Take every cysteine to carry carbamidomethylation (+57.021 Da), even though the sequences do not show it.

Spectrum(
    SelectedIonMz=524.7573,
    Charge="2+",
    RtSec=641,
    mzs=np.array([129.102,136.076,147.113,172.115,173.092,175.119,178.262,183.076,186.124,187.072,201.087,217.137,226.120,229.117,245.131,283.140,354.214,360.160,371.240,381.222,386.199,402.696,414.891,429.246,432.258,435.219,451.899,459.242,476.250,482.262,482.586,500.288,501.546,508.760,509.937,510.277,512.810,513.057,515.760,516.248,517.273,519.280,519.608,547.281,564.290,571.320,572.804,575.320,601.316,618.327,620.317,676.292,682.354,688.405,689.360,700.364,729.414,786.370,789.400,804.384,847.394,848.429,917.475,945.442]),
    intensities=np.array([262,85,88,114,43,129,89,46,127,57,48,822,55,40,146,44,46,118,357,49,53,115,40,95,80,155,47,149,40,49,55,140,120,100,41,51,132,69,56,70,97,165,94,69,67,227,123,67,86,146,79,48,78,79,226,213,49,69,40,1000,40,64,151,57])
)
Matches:
1) MIDAADREK [99%]
Monoisotopic mass: 1047.5019 Da | Precursor error: -1.8 ppm | Explained intensity: 47% | Bonds covered: 7 of 8 | From protein: ADP-ribosylation factor-like protein 8B (Arl8b, Q9CQW2) | Protein positions: 95-103 | Species: Mus musculus | Termini: one end was not made by the enzyme | Order not fixed by the main ion series: R7-E8
Fragment ions:
y_1: 147.113
y_3: 432.258
y_4: 547.281
y_5: 618.327
y_6: 689.360
y_7: 804.384
y_7^2: 402.696
y_8: 917.475
y_8^2: 459.242
b_2: 245.131
b_3: 360.160
y_1-H2O: 129.102
y_7-H2O: 786.370
a_2: 217.137
precursor-H2O^2: 515.760
precursor-NH3^2: 516.248
internal DA: 187.072
internal ID: 229.117

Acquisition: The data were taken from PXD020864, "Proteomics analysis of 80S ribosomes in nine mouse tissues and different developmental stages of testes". The sample was taken from Mus musculus. Recorded for this sample: material: testis; time: 4 weeks postnatal; extract: 80S ribosome (monosome) proteins. Enzymatic digestion was performed using trypsin. The instrument was Orbitrap Fusion Lumos, and the fragmentation method was HCD.